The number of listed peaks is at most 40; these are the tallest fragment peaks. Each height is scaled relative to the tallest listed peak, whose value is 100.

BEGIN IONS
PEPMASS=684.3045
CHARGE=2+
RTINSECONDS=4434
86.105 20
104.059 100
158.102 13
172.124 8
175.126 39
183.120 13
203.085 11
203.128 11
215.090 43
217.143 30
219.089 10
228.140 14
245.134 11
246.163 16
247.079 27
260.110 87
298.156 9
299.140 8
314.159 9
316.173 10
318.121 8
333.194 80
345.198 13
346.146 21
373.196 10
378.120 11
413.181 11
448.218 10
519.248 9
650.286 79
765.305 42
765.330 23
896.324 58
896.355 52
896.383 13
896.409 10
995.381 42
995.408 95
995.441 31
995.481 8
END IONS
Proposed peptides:
- GAMIVMDMADSAR (confidence 0.99)
PTMs: none
Precursor error: -7.2 ppm
Intensity explained: 45%
Bonds covered: 10 of 12
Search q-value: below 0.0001
Protein match: Flagellin B (flaB, Q07911)
Measured neutral mass: 1366.594 Da
Residues whose order the peaks leave open: G1-M3
Assigned peaks: y1 175.13 | y2 246.16 | b3 260.11 | y3-NH3 316.17 | internal-DMA 318.12 | y3 333.19 | a4 345.20 | internal-VMD 346.15 | b4 373.20 | internal-MDM 378.12 | y4 448.22 | y5 519.25 | y6 650.29 | y7 765.33 | y8 896.36 | y9 995.44

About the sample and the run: Proteins were proteolysed with trypsin.